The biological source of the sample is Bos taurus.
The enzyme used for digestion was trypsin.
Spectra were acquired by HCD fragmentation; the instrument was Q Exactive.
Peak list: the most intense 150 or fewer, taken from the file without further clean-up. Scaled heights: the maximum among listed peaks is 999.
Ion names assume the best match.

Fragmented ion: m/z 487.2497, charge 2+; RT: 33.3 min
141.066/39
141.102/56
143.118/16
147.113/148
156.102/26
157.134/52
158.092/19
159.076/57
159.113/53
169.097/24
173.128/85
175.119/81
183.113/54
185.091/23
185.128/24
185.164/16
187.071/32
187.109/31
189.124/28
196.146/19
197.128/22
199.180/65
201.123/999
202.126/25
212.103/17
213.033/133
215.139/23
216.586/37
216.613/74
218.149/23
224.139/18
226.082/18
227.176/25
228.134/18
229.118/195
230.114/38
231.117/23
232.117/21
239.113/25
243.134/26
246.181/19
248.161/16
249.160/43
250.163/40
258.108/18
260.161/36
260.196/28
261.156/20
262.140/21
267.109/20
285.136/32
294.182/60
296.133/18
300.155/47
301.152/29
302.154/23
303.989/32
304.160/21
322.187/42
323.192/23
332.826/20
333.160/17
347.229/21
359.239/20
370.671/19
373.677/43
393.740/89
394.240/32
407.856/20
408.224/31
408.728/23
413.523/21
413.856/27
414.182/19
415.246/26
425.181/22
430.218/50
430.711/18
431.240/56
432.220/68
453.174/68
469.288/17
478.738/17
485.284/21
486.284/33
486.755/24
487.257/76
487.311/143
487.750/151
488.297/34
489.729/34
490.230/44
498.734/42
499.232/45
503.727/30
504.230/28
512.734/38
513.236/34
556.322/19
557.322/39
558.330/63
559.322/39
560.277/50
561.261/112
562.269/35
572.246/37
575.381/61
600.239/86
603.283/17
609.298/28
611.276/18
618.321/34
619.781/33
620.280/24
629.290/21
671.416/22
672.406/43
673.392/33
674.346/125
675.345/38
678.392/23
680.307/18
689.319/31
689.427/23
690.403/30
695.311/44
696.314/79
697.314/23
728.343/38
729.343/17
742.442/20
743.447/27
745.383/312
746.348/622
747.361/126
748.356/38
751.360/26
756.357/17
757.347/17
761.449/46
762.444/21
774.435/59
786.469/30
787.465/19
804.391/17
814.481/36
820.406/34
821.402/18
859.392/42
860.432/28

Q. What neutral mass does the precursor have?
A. Using (m/z − 1.00728) × 2, the mass is 972.485 Da.

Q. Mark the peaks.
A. y1 +R at 175.119; y2 +E at 304.160; y3 +Q at 432.220; y4 +E at 561.261; y5 +L at 674.346; y6 +A at 745.383; b2 +DI at 229.118; b3 +A at 300.155; y1-17 at 158.092; a2 at 201.123; precursor-17^2 at 478.738; a2 13C at 202.126; y4 13C at 562.269; y5 13C at 675.345

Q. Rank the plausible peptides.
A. DIALEQER
Posterior probability: 99%

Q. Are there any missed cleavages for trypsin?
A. Zero.

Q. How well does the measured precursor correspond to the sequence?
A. The computed m/z is 487.2511; the error is therefore -2.8 ppm.

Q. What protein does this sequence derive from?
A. Protein-tyrosine kinase 2-beta (PTK2B, A6QR59), residues 688 to 695.